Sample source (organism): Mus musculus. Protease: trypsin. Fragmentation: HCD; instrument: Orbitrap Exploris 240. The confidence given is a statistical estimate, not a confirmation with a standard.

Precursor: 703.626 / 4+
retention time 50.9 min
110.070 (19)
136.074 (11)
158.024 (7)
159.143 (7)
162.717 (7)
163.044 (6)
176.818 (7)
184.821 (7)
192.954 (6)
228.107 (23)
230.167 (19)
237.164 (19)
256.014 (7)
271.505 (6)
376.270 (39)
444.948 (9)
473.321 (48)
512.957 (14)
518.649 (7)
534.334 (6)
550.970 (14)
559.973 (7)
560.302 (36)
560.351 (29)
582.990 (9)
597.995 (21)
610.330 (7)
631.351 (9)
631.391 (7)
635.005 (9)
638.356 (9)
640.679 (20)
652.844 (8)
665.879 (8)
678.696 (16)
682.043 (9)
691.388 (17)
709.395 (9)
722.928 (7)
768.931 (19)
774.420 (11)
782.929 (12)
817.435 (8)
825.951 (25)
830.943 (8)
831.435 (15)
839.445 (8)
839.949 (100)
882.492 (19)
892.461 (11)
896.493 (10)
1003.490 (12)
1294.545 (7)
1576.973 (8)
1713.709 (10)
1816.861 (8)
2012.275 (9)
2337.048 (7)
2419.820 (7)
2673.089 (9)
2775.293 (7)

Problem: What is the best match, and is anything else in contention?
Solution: (+229.16)-SRLK(+229.16)EEESFNIQNSMSPK(+229.16)
Conf.: almost certain, 99%
Close rivals: none

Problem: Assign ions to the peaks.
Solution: 230.167 -> tag ion, 237.164 -> y2^2, 376.270 -> y1, 473.321 -> y2, 560.302 -> b10^3, 560.351 -> y3, 597.995 -> b11^3, 640.679 -> b12^3, 665.879 -> b7^2, 678.696 -> b13^3, 691.388 -> y4, 709.395 -> b8^2, 774.420 -> b9-NH3^2, 782.929 -> b9^2, 830.943 -> b10-H2O^2, 831.435 -> b10-NH3^2, 839.949 -> b10^2, 892.461 -> y6, 896.493 -> b11^2, 1003.490 -> y7-NH3

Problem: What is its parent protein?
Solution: Chondroitin sulfate proteoglycan 5 (Cspg5, Q71M36), residues 528 to 545.

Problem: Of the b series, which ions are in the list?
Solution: b7, b8, b9, b10, b11, b12 and b13.